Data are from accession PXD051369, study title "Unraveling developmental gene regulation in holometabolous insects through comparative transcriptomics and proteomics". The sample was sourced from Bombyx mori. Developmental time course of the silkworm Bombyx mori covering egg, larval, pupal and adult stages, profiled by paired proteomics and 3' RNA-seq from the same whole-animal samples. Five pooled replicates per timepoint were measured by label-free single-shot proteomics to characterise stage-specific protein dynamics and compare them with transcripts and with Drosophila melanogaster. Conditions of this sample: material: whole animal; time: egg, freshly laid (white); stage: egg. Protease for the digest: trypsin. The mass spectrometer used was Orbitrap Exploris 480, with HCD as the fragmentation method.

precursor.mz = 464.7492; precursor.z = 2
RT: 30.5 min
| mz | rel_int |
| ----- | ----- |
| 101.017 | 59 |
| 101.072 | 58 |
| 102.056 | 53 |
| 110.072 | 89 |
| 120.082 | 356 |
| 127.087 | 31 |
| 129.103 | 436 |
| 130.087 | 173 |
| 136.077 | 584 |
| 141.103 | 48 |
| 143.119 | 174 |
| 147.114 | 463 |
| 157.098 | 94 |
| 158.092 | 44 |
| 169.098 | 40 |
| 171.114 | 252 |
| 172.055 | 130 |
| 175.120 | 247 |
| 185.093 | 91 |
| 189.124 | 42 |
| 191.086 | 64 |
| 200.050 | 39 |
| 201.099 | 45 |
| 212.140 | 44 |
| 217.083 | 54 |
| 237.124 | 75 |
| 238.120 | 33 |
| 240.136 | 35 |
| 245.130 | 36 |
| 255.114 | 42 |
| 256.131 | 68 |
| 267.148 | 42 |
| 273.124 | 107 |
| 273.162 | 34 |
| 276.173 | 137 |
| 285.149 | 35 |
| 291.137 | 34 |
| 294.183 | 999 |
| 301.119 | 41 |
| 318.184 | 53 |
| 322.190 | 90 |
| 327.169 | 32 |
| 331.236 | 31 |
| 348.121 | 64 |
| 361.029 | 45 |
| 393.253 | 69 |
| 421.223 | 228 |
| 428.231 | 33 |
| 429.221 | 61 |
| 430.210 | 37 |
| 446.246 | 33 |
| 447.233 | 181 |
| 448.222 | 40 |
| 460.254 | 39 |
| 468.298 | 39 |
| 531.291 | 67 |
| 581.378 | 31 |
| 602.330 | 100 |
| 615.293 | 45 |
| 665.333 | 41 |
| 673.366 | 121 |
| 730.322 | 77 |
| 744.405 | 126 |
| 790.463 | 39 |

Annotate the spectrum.
y1: 175.12
y8: 744.41
y7: 673.37
y2-NH3: 273.12
y6: 602.33
a2: 157.10
b2: 185.09
b3: 256.13
y5: 531.29
y1-NH3: 158.09
y4: 460.25
b3-H2O: 238.12
b4: 327.17

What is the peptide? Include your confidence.
SPAAAAAVDR
Match probability: 99%
Also possible: -

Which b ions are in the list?
b2, b3 and b4.

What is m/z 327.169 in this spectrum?
m/z 327.169 is assigned as b4, that is, the first 4 residues (SPAA), charge 1+.

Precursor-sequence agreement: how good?
theoretical_mz=464.7460; error=+6.9 ppm.